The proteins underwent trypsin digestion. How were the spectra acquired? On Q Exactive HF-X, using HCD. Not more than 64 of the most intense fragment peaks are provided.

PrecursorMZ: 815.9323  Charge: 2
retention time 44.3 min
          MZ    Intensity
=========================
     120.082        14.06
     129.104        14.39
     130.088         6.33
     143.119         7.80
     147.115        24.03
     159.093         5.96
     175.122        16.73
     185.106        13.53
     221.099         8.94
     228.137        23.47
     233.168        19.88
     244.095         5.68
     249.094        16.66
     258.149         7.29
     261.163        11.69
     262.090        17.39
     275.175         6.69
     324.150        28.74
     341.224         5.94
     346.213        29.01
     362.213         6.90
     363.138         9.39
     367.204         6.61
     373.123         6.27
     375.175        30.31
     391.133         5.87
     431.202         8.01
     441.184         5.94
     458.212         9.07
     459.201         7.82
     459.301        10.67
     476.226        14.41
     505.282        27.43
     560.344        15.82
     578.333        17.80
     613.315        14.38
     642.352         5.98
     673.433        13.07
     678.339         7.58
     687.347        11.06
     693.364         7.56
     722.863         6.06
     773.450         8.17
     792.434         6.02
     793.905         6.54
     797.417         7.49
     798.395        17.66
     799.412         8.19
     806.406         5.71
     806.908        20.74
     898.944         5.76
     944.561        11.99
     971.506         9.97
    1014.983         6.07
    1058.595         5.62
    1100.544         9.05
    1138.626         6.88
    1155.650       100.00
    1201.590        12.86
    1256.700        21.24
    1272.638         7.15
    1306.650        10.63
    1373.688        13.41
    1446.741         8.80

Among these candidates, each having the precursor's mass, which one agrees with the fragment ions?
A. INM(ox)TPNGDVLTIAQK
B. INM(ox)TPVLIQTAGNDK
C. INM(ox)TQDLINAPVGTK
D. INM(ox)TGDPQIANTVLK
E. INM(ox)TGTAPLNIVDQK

A = INM(ox)TPNGDVLTIAQK. Matches among the b and y ions: 13 for A, 8 for B, 7 for C, 7 for D and 8 for E.

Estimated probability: 90%
Ion assignments:
m/z 129.104: y1-H2O
m/z 130.088: y1-NH3
m/z 147.115: y1
m/z 221.099: internal-M(ox)T-CO
m/z 228.137: b2
m/z 249.094: internal-M(ox)T
m/z 258.149: y2-NH3
m/z 262.090: internal-NM(ox)
m/z 275.175: y2
m/z 346.213: y3
m/z 363.138: internal-NM(ox)T
m/z 375.175: b3
m/z 458.212: b4-H2O
m/z 459.201: b4-NH3
m/z 459.301: y4
m/z 476.226: b4
m/z 560.344: y5
m/z 578.333: y11(2+)
m/z 673.433: y6
m/z 693.364: y13-H2O(2+)
m/z 944.561: y9
m/z 1058.595: y10
m/z 1138.626: y11-NH3
m/z 1155.650: y11
m/z 1256.700: y12